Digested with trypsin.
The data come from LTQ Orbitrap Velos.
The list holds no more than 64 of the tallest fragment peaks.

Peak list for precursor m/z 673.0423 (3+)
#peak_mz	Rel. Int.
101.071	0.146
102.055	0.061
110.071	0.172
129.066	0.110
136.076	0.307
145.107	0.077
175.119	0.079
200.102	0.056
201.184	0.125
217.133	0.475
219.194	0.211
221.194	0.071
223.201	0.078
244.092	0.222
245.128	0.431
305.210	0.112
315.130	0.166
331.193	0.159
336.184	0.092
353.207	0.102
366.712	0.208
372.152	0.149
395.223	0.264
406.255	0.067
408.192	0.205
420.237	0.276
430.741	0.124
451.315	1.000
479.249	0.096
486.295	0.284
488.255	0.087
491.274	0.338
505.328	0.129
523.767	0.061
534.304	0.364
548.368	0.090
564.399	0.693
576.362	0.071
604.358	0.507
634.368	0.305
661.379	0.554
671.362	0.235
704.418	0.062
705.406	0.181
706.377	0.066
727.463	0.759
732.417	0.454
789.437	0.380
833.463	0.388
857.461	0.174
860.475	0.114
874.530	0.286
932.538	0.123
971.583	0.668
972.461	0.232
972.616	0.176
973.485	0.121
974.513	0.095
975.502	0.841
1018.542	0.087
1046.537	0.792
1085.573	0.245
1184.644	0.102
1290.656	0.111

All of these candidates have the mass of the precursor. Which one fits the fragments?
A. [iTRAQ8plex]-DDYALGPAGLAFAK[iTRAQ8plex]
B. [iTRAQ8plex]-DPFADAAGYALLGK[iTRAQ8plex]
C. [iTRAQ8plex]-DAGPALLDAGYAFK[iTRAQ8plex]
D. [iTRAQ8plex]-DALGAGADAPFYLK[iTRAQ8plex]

[iTRAQ8plex]-DALGAGADAPFYLK[iTRAQ8plex], option D. b and y ions matched: 2 for A, 2 for B, 3 for C and 16 for D.

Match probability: 99%
Ion assignments:
101.071 internal GA-CO
129.066 internal GA
136.076 imm Y
200.102 internal AGA
217.133 internal PF-CO
244.092 internal GAD
245.128 internal PF
305.210 cleaved tag
315.130 internal AGAD
408.192 internal PFY
420.237 b1
451.315 y1
486.295 y5++
491.274 b2
564.399 y2
576.362 a3
604.358 b3
661.379 b4
704.418 a5
727.463 y3
732.417 b5
789.437 b6
860.475 b7
874.530 y4
971.583 y5
975.502 b8
1018.542 a9
1046.537 b9
1290.656 b11